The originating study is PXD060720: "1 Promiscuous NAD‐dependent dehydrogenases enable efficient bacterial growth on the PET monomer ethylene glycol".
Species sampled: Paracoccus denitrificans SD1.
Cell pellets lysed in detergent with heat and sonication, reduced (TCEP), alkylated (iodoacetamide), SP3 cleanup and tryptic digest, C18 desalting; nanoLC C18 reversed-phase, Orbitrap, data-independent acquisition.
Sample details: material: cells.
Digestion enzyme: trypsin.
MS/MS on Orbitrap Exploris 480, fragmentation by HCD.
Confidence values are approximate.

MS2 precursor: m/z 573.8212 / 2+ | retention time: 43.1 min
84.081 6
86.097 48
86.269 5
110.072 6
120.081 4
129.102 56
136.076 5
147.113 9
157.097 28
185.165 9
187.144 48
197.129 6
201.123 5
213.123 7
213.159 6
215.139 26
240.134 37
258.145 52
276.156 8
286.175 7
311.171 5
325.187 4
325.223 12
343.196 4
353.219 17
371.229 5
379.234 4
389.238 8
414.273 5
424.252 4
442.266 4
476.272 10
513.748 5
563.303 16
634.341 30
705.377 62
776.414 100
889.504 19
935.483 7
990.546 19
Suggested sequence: GVTLAAASSLEK
ID confidence: 99%
Monoisotopic mass: 1145.6292 Da | Explained intensity: 88% | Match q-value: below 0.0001 | Protein: Large ribosomal subunit protein uL18 (rplR, A1B043) | Location: 49-60 | Order not fixed by the main ion series: G1-V2
Peaks accounted for:
m/z 84.081: immonium K-NH3
m/z 86.097: immonium L/I
m/z 129.102: a2
m/z 147.113: y1
m/z 157.097: b2
m/z 187.144: int(TL-CO)
m/z 197.129: int(TL-H2O)
m/z 201.123: int(VT)
m/z 215.139: int(TL)
m/z 240.134: b3-H2O
m/z 258.145: b3
m/z 276.156: y2
m/z 286.175: int(TLA)
m/z 353.219: b4-H2O
m/z 371.229: b4
m/z 389.238: y3
m/z 414.273: a5
m/z 424.252: b5-H2O
m/z 442.266: b5
m/z 476.272: y4
m/z 563.303: y5
m/z 634.341: y6
m/z 705.377: y7
m/z 776.414: y8
m/z 889.504: y9
m/z 990.546: y10